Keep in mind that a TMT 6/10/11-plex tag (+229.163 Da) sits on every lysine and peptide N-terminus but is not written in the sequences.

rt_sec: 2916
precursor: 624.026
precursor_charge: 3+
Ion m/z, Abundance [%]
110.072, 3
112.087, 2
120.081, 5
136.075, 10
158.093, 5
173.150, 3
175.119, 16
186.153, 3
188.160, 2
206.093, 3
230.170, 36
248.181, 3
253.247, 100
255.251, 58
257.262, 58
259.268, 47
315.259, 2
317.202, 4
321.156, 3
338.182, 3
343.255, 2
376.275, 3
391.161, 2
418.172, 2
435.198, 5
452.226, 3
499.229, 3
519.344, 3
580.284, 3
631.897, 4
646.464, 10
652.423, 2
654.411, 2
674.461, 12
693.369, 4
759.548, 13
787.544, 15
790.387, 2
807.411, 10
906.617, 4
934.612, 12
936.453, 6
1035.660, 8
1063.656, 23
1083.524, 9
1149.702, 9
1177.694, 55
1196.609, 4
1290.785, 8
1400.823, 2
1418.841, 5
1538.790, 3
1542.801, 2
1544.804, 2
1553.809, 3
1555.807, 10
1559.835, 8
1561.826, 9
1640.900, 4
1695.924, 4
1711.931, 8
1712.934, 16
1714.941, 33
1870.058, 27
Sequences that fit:
#1 SKIFENLQNYR (0.99)
Chemical formula: C79[13C]8H138N20[15N]2O23; Theoretical neutral mass: 1869.0514 Da; Matched intensity: 45%; Bond coverage: 10 of 10
Annotated peaks:
ion	m/z
y1	175.119
y2	338.182
y3	452.226
y4	580.284
y5	693.369
y6	807.411
y7	936.453
y8	1083.524
y9	1196.609
b1	317.202
b2	674.461
b3	787.544
b4	934.612
b5	1063.656
b6	1177.694
b7	1290.785
b8	1418.841
y1-NH3	158.093
y2-NH3	321.156
y3-NH3	435.198
y6-NH3	790.387
b8-H2O	1400.823
a2	646.464
a3	759.548
a4	906.617
a5	1035.660
a6	1149.702
precursor	1870.058
FEN internal	391.161
imm R-NH3	112.087
imm F	120.081
imm Y	136.075
intact tag	230.170

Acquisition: Source organism: Lathyrus oleraceus subsp. oleraceus. Conditions of this sample: material: seed protein isolate. The proteins underwent trypsin digestion. Recorded on Q Exactive.